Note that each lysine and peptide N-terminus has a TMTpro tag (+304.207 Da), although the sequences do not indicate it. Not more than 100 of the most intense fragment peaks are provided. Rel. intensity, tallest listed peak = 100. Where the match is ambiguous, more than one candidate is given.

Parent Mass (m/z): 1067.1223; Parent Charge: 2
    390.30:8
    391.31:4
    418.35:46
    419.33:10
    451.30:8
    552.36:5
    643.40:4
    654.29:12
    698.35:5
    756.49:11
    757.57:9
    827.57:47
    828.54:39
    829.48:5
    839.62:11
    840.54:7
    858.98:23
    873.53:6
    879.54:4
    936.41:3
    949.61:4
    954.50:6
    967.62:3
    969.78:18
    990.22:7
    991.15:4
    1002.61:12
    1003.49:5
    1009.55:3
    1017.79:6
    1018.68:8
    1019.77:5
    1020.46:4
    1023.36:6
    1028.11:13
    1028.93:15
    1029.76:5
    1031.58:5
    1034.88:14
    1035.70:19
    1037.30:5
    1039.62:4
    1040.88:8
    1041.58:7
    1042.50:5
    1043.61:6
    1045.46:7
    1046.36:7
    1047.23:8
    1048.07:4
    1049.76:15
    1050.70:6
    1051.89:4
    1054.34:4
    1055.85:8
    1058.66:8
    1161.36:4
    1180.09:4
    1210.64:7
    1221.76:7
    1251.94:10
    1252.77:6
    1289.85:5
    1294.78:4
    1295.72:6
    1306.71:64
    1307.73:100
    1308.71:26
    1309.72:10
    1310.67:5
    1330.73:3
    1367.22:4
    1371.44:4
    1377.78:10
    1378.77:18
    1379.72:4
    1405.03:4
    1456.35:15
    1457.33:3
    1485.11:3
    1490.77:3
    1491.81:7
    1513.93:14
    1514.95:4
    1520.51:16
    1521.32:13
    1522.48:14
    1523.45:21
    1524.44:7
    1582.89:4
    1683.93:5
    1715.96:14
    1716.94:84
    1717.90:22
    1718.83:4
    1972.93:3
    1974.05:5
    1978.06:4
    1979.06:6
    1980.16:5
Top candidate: IPQLAPPASDSTVTK, 99%
Molecular formula: C83[13C]14H163N19[15N]4O29
Calculated mass: 2132.2338 Da
Error: -1.8 ppm
Share of listed intensity explained: 28%
Source protein: Serine/threonine-protein kinase N2 (PKN2, Q16513)
Protein's organism: Homo sapiens
Ions assigned: a1 (390.30), b1 (418.35), b1 M+1 (419.33), y1 (451.30), y2 (552.36), b3 (643.40), y10++ (654.29), b4 (756.49), b5 (827.57), y5 (839.62), y5 M+1 (840.54), y14++ (858.98), y6 (954.50), y7 (1041.58), y7 M+1 (1042.50), y10-NH3 (1289.85), b10 (1294.78), y10 (1306.71), y11 (1377.78), y12 (1490.77), y14 (1715.96)

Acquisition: Derived from Homo sapiens. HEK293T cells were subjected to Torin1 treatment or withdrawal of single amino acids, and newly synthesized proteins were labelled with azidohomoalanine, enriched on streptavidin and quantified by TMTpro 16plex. Experimental condition: strain: HEK293T; material: cultured cells; extract: AHA-labelled newly synthesized proteins, streptavidin enrichment. Protease used: trypsin. Instrument: Orbitrap Fusion Lumos, CID. MS2 resolution: low (0.5 m/z tolerance).